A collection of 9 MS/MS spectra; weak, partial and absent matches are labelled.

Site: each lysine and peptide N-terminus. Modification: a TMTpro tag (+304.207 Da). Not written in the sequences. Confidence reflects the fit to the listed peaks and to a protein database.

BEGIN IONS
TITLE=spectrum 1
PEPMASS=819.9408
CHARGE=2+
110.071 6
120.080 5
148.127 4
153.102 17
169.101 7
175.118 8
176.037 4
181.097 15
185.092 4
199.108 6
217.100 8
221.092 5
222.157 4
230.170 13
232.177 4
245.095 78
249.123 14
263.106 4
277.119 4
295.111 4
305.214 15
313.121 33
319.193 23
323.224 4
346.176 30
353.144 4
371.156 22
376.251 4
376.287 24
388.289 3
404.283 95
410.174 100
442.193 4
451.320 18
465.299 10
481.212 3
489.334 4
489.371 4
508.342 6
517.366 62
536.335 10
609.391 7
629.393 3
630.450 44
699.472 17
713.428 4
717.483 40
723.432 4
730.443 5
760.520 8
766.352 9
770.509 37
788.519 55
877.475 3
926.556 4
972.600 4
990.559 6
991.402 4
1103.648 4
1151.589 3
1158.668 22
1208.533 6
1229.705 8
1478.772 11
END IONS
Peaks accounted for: none
Peptide candidates: unassigned

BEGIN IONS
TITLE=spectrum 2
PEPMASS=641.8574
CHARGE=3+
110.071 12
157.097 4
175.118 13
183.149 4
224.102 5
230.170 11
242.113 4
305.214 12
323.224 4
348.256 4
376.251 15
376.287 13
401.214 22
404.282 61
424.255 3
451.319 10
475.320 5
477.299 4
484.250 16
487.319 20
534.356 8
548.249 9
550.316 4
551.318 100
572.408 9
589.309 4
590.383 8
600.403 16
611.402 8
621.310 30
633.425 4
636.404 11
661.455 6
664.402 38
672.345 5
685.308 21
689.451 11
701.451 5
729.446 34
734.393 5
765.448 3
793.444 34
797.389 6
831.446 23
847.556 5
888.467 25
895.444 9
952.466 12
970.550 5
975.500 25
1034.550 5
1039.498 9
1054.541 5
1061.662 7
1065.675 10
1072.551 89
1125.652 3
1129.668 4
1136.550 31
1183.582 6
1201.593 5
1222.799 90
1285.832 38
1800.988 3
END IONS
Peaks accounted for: none
Peptide candidates: no confident match

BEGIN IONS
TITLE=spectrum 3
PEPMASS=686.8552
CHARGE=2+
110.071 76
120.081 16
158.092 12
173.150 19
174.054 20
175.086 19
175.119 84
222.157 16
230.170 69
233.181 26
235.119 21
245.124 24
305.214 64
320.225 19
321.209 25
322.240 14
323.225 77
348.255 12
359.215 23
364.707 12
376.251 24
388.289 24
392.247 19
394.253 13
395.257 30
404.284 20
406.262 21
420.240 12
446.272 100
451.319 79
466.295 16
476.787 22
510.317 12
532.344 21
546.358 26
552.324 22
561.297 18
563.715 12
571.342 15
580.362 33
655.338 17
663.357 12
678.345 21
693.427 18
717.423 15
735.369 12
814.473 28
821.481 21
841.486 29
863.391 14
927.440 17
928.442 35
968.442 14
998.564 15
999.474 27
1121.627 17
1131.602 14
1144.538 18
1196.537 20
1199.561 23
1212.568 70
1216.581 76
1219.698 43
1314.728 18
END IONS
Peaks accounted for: none
Peptide candidates: no confident match

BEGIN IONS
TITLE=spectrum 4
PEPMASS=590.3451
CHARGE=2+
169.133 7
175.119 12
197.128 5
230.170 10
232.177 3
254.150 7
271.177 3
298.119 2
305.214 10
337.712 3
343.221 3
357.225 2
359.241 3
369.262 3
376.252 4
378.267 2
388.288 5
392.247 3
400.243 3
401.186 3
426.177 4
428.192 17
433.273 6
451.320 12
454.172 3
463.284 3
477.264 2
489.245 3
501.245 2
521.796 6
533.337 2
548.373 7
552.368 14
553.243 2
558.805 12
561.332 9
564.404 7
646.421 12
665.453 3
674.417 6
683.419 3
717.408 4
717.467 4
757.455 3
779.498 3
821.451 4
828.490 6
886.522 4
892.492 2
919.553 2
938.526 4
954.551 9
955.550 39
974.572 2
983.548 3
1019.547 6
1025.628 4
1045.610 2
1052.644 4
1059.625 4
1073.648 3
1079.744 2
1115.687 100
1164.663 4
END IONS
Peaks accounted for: 175.119 y1, 359.241 y3, 433.273 b1, 561.332 b2, 674.417 b3, 821.451 b4, 892.492 b5, 271.177 y2-NH3, 489.245 y4-NH3, 683.419 y6-CH4SO, 757.455 b4-CH4SO, 828.490 b5-CH4SO, 533.337 a2, 646.421 a3, 305.214 tag ion
Peptide candidates:
#1 QQIM(+15.99)ALR | leaning

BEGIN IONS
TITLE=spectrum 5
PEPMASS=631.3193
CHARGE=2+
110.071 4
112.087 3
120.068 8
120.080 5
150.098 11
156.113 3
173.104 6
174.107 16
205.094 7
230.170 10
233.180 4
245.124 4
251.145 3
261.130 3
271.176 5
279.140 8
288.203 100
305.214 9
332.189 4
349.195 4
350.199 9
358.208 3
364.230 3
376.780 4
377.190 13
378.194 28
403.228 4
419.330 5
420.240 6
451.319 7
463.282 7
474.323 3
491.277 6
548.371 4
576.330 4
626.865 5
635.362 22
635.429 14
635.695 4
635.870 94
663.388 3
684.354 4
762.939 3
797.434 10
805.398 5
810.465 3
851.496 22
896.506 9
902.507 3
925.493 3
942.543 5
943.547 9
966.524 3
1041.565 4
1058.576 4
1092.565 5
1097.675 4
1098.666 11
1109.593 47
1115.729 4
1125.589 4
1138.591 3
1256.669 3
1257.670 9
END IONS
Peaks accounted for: none
Peptide candidates: none found

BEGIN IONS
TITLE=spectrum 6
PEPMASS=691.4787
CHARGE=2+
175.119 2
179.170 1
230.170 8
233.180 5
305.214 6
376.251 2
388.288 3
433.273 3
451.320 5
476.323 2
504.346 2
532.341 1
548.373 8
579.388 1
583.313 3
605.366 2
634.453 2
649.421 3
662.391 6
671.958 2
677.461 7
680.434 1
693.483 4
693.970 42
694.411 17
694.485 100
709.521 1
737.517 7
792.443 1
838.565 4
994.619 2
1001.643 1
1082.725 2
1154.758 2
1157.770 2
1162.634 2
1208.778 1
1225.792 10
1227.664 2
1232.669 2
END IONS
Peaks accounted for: none
Peptide candidates: unknown

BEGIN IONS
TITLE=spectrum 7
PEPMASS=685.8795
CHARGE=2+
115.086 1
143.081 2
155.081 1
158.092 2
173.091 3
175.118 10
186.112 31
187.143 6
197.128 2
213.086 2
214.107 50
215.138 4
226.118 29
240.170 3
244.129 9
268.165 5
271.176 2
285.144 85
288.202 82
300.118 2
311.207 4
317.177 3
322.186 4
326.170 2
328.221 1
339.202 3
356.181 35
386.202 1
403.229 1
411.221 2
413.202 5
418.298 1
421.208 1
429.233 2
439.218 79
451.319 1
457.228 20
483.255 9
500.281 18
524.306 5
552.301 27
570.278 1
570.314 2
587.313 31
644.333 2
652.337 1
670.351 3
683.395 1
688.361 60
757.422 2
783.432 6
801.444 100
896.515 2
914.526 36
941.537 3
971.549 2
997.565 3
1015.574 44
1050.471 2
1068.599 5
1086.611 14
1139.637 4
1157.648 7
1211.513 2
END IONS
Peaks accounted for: none
Peptide candidates: unassigned

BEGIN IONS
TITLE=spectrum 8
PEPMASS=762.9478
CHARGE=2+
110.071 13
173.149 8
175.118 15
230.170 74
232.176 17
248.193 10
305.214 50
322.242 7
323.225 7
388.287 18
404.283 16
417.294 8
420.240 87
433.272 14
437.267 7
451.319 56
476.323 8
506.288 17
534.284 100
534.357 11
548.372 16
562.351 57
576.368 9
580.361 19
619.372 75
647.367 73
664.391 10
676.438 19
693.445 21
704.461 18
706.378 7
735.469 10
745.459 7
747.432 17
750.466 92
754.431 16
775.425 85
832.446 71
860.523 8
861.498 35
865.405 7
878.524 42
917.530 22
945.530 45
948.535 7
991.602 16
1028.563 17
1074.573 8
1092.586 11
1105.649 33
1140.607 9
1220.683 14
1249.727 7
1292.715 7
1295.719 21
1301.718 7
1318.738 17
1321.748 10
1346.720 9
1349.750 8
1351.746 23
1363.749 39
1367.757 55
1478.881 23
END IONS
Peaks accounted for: 451.319 y1, 580.361 y2, 693.445 y3, 878.524 y5, 991.602 y6, 1105.649 y7, 420.240 b1, 534.284 b2, 647.367 b3, 832.446 b5, 945.530 b6, 1074.573 b7, 562.351 y2-H2O, 861.498 y5-NH3, 506.288 a2, 619.372 a3, 917.530 a6, 754.431 precursor-NH3^2+, 305.214 tag ion
Peptide candidates:
#1 DNLNALEK | tentative

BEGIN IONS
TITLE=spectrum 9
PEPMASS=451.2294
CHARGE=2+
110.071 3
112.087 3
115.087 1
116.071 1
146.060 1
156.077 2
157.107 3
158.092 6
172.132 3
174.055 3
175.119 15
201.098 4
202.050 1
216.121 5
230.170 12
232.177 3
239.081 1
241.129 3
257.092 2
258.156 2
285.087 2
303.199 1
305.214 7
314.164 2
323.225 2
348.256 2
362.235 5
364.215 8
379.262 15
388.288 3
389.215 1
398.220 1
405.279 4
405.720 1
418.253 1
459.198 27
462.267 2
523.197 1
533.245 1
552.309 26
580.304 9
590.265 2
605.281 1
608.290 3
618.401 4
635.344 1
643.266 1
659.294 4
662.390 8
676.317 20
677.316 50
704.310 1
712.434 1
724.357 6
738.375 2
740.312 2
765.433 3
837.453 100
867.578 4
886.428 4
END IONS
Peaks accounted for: none
Peptide candidates: no reliable match

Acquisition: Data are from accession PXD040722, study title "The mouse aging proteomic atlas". Material from Mus musculus was analysed. Proteolysis: trypsin. Analysis was carried out on Orbitrap Fusion Lumos.